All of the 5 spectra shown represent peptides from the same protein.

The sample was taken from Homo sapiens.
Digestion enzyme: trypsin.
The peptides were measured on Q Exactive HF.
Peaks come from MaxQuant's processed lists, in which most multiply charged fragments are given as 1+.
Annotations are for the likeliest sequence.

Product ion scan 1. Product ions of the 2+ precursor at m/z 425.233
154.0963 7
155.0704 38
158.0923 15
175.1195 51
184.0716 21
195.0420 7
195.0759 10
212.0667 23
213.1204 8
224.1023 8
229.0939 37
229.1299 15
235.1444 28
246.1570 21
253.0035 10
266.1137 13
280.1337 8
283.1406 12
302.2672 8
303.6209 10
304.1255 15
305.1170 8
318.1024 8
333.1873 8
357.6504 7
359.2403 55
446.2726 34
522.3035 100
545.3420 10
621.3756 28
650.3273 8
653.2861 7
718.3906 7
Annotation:
- y1, 175.12
- y2, 246.16
- y3, 359.24
- y4, 522.30
- y5, 621.38
- b2, 229.09
- y1-NH3, 158.09
- y2-NH3, 229.13
- y6-NH3, 718.39
- b2-NH3, 212.07
Assignment: NNVYLAR
P(correct): 99%
Runners-up: none

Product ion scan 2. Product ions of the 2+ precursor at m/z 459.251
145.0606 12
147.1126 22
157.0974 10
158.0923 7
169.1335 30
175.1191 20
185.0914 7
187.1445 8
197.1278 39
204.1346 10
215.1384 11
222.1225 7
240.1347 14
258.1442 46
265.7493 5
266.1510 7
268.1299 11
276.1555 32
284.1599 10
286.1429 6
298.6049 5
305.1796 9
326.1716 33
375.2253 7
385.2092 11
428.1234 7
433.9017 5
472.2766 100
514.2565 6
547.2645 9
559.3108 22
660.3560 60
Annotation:
- y1, 147.11
- y2, 276.16
- y3, 375.23
- y4, 472.28
- y5, 559.31
- y6, 660.36
- b2, 145.06
- b3, 258.14
- b3-H2O, 240.13
- int. SP-CO, 157.10
- int. PV-CO, 169.13
- int. SP, 185.09
- int. IT-CO, 187.14
- int. PV, 197.13
- int. IT, 215.14
- int. SPV-H2O, 266.15
- int. SPV, 284.16
- int. PVE, 326.17
- int. TSPV, 385.21
Assignment: SGITSPVEK
P(correct): 99%
Runners-up: none

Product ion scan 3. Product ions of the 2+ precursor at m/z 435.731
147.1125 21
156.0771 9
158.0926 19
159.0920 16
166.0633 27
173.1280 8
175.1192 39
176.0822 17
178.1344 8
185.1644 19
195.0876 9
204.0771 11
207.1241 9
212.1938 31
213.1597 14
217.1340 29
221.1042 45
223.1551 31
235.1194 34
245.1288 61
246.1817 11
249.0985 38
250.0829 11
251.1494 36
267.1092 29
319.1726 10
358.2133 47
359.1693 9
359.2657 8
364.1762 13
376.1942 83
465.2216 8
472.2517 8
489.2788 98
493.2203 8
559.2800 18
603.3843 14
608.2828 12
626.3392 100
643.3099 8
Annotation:
- y1, 175.12
- y3, 319.17
- y4, 376.19
- y5, 489.28
- y6, 626.34
- b2, 245.13
- y1-NH3, 158.09
- y4-NH3, 359.17
- y5-NH3, 472.25
- b3-H2O, 364.18
- a2, 217.13
- int. PH-CO, 207.12
- int. HL-CO, 223.16
- int. PH, 235.12
- int. HL, 251.15
Assignment: FPHLGSGR
P(correct): 99%
Runners-up: none

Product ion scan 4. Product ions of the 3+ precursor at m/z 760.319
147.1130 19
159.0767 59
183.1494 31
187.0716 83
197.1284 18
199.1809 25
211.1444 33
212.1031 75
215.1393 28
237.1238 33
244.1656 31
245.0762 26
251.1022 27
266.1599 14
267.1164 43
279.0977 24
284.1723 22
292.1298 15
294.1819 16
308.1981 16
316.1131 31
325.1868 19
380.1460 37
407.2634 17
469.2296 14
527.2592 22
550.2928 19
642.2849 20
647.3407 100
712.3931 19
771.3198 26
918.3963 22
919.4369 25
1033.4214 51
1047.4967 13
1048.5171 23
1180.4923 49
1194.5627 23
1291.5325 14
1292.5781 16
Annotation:
- y1, 147.11
- y2, 284.17
- y4, 527.26
- y5, 642.28
- y7, 918.40
- y8, 1033.42
- y9, 1180.49
- b2, 187.07
- b3, 316.11
- y2-H2O, 266.16
- y10-NH3, 1291.53
- a2, 159.08
- int. TYD, 380.15
Assignment: GEELTYDYQFDFEDDQHK
P(correct): 99%
Runners-up: none

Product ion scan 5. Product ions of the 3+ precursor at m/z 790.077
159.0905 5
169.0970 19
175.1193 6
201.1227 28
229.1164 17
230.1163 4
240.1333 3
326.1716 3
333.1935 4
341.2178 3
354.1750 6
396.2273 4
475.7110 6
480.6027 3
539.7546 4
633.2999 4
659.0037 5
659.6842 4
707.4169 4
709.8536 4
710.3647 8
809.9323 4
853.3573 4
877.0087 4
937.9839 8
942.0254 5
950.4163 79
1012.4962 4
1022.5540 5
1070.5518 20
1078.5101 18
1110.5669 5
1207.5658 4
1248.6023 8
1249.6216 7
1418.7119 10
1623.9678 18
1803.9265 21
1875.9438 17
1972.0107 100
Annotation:
- y1, 175.12
- y8, 853.36
- y9, 950.42
- y9++, 475.71
- y10, 1078.51
- y10++, 539.75
- y12, 1248.60
- y14, 1418.71
- y14++, 709.85
- y16++, 809.93
- y18, 1803.93
- y19++, 937.98
- y20, 1972.01
- y22++, 1070.55
- b2, 229.12
- b3, 326.17
- a2, 201.12
- int. PA, 169.10
- int. APA, 240.13
- int. LGLG, 341.22
- int. PAAN, 354.18
Assignment: VEPAPAANSLGLGLKPGQSMMGSR
P(correct): 99%
Runners-up: none

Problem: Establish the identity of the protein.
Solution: Histone-lysine N-methyltransferase 2D (KMT2D, O14686).